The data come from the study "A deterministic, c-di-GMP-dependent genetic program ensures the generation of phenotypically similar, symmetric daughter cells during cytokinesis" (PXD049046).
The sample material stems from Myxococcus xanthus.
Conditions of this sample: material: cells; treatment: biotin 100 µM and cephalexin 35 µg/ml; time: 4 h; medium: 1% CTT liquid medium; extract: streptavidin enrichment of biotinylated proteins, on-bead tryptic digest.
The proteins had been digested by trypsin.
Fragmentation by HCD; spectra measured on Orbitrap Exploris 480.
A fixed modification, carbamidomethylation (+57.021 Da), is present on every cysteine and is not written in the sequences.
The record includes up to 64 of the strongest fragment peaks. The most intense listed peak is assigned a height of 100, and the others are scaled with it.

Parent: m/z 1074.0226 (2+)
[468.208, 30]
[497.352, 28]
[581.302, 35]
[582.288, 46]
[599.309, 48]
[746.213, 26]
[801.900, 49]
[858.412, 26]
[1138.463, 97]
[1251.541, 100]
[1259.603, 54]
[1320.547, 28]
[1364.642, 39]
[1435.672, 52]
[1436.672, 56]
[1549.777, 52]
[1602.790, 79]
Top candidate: ELQDIIAILGMDELSEDDK 90%
PTMs: none; Error: -2.1 ppm; Explained intensity: 60%; Backbone bonds with an ion: 5 of 18; Source protein: ATP synthase subunit beta (atpD, Q1CX36); Measured neutral mass: 2146.031 Da; Residues whose order the peaks leave open: E1-I5, G10-K19
Fragment matches:
mz,ion
468.208,b4-H2O
581.302,b5-H2O
582.288,b5-NH3
599.309,b5
1138.463,y10
1251.541,y11
1364.642,y12
1435.672,y13
1436.672,y13 isotope